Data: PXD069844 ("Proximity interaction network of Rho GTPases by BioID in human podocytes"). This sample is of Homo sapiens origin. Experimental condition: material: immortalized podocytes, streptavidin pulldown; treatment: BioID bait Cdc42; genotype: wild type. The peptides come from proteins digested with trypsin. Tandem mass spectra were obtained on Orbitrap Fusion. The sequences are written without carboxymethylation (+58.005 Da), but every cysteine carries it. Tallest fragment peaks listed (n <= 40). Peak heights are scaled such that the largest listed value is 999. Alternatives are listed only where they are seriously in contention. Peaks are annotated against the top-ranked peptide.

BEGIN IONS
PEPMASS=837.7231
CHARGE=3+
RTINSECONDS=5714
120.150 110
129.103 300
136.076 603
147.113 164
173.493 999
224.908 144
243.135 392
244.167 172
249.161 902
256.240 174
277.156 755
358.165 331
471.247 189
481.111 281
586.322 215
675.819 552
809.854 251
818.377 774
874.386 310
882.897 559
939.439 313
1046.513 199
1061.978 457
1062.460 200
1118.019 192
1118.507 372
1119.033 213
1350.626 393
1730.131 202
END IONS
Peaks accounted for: {"147.113": "y1 +K", "1350.626": "y13", "675.819": "y13(2+)", "818.377": "y17(2+)", "882.897": "y18(2+) +E", "939.439": "y19(2+) +L", "1118.019": "y22(2+) +LDE", "277.156": "b2 +LY", "1061.978": "b21(2+)", "129.103": "y1-H2O", "809.854": "y17-NH3(2+)", "874.386": "y18-NH3(2+)", "249.161": "a2", "243.135": "int EL", "358.165": "int LDE", "471.247": "int LDEL", "136.076": "immonium Y"}
Best hit: LYLDELEGGGNPGASCKDTSGEIK
Certainty: probable
Close rivals: -
PTMs: only the fixed ones
Formula: C105H167N27O42S
Theoretical neutral mass: 2510.1483 Da
Matched intensity: 69%
Protein match: Golgi-associated PDZ and coiled-coil motif-containing protein (GOPC, Q9HD26)
Measured neutral mass: 2510.147 Da